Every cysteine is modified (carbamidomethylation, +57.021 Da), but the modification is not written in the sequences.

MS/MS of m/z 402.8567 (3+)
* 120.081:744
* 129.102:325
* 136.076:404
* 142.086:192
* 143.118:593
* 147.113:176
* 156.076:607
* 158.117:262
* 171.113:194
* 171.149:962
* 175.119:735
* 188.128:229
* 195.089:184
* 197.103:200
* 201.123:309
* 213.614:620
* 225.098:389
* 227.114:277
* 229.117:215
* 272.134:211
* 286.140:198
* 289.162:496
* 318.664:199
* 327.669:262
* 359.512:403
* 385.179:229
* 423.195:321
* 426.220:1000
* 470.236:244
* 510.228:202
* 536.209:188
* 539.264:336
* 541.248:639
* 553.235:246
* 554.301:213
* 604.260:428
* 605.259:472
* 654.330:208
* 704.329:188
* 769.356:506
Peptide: [Carbamyl]-SHGIDLDHNR (near certain)
Elemental formula: C48H75N19O18 | Calculated monoisotopic mass: 1205.5537 Da | Matched intensity: 44% | Cleavages seen: 8 of 9 | Source protein: Structural maintenance of chromosomes protein 4 (SMC4, Q9NTJ3) | Residues: 215-224 | Precursor neutral mass: 1205.548 Da
Assigned peaks: y3 426.220 | y1 175.119 | y4 541.248 | y3++ 213.614 | y6 769.356 | y2 289.162 | y9+++ 359.512 | internal-HGID 423.195 | y5++ 327.669 | b5 553.235 | y8++ 470.236 | y6++ 385.179 | y2-NH3 272.134 | y5 654.330 | y5-H2O++ 318.664 | internal-GID 286.140

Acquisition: Origin (species): Homo sapiens. Recorded for this sample: run type: fraction series; strain: HEK293; material: cells; dose: 250 µg peptide; fraction: 04. Digestion of the proteins employed trypsin. Peptide fragmentation: HCD.